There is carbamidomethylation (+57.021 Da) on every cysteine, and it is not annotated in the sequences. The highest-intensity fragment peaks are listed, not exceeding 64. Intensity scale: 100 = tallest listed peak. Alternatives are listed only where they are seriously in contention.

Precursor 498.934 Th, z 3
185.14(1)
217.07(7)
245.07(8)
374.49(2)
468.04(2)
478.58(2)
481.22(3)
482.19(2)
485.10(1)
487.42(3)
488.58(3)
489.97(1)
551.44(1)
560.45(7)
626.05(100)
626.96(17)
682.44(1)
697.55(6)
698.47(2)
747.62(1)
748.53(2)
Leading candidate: TE[+14.0157]MENEFVLIKK
ID confidence: 0.40
Other contenders: something else, probability 0.60
Precursor neutral mass: 1493.780 Da
Matched peaks: {"626.05": "y10++", "245.07": "b2", "217.07": "a2", "560.45": "y9++", "697.55": "y11++", "747.62": "y6"}

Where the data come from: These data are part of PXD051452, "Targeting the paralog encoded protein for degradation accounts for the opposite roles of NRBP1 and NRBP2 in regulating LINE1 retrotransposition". organism=Homo sapiens. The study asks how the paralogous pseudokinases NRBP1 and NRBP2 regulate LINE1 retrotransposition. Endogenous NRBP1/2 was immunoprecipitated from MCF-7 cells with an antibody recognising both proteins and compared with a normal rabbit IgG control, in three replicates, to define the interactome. Proteolysis was carried out with trypsin. MS2 resolution: low (0.5 m/z tolerance).